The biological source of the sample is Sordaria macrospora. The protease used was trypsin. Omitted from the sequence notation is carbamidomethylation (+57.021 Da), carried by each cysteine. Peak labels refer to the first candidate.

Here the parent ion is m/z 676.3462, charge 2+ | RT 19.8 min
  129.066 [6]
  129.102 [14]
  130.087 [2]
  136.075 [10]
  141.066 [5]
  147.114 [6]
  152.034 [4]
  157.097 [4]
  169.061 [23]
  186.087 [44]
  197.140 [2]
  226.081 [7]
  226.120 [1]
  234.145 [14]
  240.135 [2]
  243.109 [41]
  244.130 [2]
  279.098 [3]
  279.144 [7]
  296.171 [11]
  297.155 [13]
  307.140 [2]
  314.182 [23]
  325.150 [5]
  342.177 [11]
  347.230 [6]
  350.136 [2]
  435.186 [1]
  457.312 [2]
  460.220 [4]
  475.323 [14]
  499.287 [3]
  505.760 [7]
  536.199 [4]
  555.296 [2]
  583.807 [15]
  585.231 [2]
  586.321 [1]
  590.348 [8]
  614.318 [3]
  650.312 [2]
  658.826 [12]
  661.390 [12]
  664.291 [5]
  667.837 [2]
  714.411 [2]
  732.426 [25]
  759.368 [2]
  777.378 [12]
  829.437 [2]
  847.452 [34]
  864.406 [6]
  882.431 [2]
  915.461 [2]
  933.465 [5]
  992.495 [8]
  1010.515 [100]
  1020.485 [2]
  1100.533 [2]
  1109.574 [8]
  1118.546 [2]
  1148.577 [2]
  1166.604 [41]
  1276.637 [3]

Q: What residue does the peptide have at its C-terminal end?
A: K = lysine.

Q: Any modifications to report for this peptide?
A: No modifications to list.

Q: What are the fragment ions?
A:
y1 147.114
y2 234.145
y3 347.230
y4 475.323
y5 590.348
y6 661.390
y7 732.426
y8 847.452
y9 1010.515
y9 2+ 505.760
y10 1109.574
y10 2+ 555.296
y11 1166.604
y11 2+ 583.807
b2 186.087
b3 243.109
b4 342.177
b11 1118.546
y1-H2O 129.102
y1-NH3 130.087
y4-H2O 457.312
y7-H2O 714.411
y8-H2O 829.437
b2-NH3 169.061
b3-NH3 226.081
b4-NH3 325.150
b11-H2O 1100.533
a4 314.182
precursor-NH3 2+ 667.837
int. GV 157.097
int. DK 244.130
int. YD 279.098
int. YDA 350.136
int. GVYD 435.186
imm(Y) 136.075

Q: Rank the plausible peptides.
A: GQGVYDAADKLSK
Confidence: confident
Could also be: -

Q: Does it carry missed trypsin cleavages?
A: Missed sites: 1, after K10.

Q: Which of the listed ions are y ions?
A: y1, y2, y3, y4, y5, y6, y7, y8, y9, y10 and y11.

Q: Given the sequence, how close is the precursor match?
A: The theoretical value, m/z 676.3462, yields a relative error of -0.1 ppm.

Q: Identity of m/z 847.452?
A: m/z 847.452 = y8; the last 8 residues (DAADKLSK), charge 1+.